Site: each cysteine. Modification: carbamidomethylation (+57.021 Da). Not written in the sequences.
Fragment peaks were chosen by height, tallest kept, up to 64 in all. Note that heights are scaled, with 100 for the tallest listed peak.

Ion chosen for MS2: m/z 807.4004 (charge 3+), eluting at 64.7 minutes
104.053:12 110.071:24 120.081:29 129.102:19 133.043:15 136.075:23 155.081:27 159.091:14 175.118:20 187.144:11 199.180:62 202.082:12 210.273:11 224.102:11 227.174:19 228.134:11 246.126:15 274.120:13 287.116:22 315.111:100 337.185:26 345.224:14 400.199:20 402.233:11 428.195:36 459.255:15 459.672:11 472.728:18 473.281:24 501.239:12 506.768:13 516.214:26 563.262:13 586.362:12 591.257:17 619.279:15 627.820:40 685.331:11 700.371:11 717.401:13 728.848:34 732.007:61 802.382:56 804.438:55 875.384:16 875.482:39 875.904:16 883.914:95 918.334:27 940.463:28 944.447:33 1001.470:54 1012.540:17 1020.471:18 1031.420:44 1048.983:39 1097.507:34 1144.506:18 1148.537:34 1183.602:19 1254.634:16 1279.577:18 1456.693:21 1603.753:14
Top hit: LLPGCIYFSDAGNHASMIQGIR (99%)
Mods: only the fixed ones | Formula: C106H166N30O31S2 | Monoisotopic mass: 2419.1777 Da | Cleavages seen: 18 of 21 | Source protein: 5-aminolevulinate synthase (LOC116307294, A0A6P8J1G2) | Order not fixed by the main ion series: G12-N13, G20-I21
Peak labels: 104.053 = Imm-M; 110.071 = Imm-H; 120.081 = Imm-F; 133.043 = Imm-C(cam); 136.075 = Imm-Y; 155.081 = PG internal; 175.118 = y(1)+; 199.180 = a(2)+; 227.174 = b(2)+; 246.126 = CI-CO internal; 274.120 = CI internal; 315.111 = PGC internal; 345.224 = y(3)+; 428.195 = LPGC internal; 473.281 = y(4)+; 506.768 = y(9)++; 586.362 = y(5)+; 591.257 = PGCIY internal; 627.820 = y(12)++; 685.331 = y(13)++; 700.371 = y(6)-NH3+; 717.401 = y(6)+; 728.848 = y(14)++; 732.007 = y(20)+++; 802.382 = y(15)++; 804.438 = y(7)+; 875.482 = y(8)+; 883.914 = y(16)++; 940.463 = y(17)++; 1012.540 = y(9)+; 1020.471 = y(18)++; 1048.983 = y(19)++; 1097.507 = y(20)++; 1148.537 = b(10)-H2O+; 1183.602 = y(11)+; 1254.634 = y(12)+; 1456.693 = y(14)+; 1603.753 = y(15)+
Probably co-isolated: NM[Oxidation]HGDSPYLIMFGPDICGPGTK, 3+, precursor 808.37. Ions: 402.233 = y(4)+; 459.255 = y(5)+; 918.334 = b(8)+; 944.447 = y(9)+; 1001.470 = y(10)+; 1031.420 = b(9)+; 1144.506 = b(10)+; 1279.577 = y(12)+

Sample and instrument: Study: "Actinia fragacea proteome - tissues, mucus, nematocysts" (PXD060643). organism=Actinia fragacea. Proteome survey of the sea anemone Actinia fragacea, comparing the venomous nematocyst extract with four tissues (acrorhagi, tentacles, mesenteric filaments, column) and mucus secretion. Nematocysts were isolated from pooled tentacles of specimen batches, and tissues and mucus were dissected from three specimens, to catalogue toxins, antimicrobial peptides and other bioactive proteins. The sample: material: nematocysts; extract: SDT buffer protein extract, trypsin digest. Digestion protease: trypsin. Measurements were performed with Q Exactive HF as the instrument.